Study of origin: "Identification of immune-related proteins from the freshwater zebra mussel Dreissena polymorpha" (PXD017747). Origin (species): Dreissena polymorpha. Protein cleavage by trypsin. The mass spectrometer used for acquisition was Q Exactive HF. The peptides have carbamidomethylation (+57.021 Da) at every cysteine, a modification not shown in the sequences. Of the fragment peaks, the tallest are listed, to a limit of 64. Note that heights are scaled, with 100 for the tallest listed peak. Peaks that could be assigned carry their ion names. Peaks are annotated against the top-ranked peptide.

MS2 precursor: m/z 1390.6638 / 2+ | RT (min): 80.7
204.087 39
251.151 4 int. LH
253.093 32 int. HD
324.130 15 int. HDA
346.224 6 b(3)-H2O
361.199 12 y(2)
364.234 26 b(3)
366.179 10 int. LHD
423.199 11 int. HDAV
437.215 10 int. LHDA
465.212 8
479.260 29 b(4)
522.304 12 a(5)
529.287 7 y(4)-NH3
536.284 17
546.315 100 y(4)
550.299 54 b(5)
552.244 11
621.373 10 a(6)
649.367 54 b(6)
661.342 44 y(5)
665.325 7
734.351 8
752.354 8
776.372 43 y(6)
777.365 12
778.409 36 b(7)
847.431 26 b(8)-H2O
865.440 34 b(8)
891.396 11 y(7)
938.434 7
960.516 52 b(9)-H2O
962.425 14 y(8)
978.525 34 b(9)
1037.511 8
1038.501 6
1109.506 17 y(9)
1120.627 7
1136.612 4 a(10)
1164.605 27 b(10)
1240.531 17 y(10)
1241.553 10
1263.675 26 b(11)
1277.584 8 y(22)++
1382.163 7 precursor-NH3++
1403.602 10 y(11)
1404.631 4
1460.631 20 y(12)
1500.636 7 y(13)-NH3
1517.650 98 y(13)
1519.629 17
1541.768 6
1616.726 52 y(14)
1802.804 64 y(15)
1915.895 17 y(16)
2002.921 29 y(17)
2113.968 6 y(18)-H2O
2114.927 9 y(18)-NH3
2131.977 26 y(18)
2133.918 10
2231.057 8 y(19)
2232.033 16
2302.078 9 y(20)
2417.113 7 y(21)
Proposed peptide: ILHDAVESLWVGGYMFADDDGKWR
Est. probability: 0.99
Mods: none
Error: +2.4 ppm
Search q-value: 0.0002
Neutral mass: 2779.313 Da